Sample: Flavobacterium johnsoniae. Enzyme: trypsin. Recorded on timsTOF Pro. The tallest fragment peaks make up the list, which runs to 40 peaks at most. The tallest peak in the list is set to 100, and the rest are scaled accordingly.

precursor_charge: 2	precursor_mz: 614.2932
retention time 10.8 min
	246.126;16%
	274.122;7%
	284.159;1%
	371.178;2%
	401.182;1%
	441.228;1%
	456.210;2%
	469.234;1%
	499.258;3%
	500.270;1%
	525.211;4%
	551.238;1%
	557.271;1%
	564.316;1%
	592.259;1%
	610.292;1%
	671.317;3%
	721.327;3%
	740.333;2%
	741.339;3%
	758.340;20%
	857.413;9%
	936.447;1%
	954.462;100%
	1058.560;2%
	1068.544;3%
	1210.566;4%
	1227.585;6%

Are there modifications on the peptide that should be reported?
Modified: yes (carbamidomethylation on C1).

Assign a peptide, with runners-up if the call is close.
C[+57.0215]IPVSGDHQSK, confident, 99%

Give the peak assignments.
246.126 -> a2 | 274.122 -> b2 | 284.159 -> internal-PVS | 371.178 -> b3 | 456.210 -> internal-PVSGD | 499.258 -> y4 | 557.271 -> b5 | 671.317 -> y6 | 740.333 -> y7-H2O | 758.340 -> y7 | 857.413 -> y8 | 936.447 -> y9-H2O | 954.462 -> y9 | 1227.585 -> parent

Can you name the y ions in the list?
y4, y6, y7, y8 and y9.

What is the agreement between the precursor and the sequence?
+0.4 ppm, based on a calculated m/z of 614.2930.